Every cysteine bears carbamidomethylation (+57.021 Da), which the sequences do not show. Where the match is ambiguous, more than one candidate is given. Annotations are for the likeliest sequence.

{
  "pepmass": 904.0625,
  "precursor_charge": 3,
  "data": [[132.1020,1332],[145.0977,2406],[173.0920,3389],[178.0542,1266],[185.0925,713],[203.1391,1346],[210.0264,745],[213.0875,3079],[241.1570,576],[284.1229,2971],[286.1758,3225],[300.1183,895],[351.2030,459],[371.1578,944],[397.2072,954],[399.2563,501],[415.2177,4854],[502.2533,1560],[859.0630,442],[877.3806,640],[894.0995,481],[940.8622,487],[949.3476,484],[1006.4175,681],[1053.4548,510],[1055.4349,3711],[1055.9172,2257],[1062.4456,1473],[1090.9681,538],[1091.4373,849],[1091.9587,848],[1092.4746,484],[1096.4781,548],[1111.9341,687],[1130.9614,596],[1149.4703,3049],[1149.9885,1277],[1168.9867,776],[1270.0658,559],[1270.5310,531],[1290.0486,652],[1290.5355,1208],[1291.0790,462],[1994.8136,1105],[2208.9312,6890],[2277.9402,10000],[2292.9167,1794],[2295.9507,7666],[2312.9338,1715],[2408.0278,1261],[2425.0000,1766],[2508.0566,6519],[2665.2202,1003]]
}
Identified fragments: 2277.9402 [b20-H2O]; 2295.9507 [b20]; 2208.9312 [b19]; 2508.0566 [b22]; 415.2177 [y4]; 1055.4349 [b18++]; 173.0920 [b2]; 286.1758 [b3]; 213.0875 [int. PD]; 284.1229 [int. PDA]; 145.0977 [a2]; 2425.0000 [y21]; 502.2533 [y5]; 203.1391 [y2]; 132.1020 [y1]; 1994.8136 [b17]; 397.2072 [y4-H2O]; 371.1578 [int. SPDA]; 300.1183 [int. SPD]; 1091.9587 [y19++]; 185.0925 [int. SP]; 1290.0486 [b23++]; 399.2563 [b4]
Best hit: TALLESDEHTCPTCHQNDVSPDAL
Match probability: 0.90
Competing matches: none
Formula: C110H172N32O44S2 | Calculated mass: 2709.1647 Da | Mass error: +0.4 ppm | Share of listed intensity explained: 71% | Species: Homo sapiens | Specificity: one end was not made by the enzyme | Order not shown by the fragments: T1-A2, S6-N17, P21-D22

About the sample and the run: The sample analysed here came from Homo sapiens. Conditions of this sample: strain: HEK293T; material: cell lysate immunoprecipitate; genotype: overexpression of tagged ZMYND8, ubiquitin and SPOP. Digestion enzyme: trypsin. Instrument = LTQ Orbitrap Elite. The peak lists were processed by MaxQuant, which moves fragments of known charge to their 1+ m/z.